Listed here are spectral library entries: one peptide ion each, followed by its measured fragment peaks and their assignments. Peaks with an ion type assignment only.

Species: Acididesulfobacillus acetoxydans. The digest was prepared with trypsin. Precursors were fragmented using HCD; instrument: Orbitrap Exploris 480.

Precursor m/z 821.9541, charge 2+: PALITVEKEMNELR
102.056	14	E immonium
104.054	12	M immonium
141.103	16	a2
169.098	68	b2
175.121	19	y1
185.129	11	internal AL
197.129	13	internal IT-H2O
215.141	8	internal IT
243.134	9	internal EL
282.183	100	b3
288.203	23	y2
367.274	23	a4
395.269	22	b4
478.305	15	b5-H2O
496.313	8	b5
531.292	7	y4
577.372	8	b6-H2O
662.328	16	y5
681.359	17	y11++
737.901	19	y12++
773.422	15	y13++
791.385	25	y6
813.447	17	prec-NH3++
919.463	46	y7
981.562	10	b9
1031.498	8	y8-NH3
1048.512	51	y8
1147.583	34	y9
1231.612	13	y10-NH3
1248.639	92	y10
1361.720	21	y11
P(correct): 99%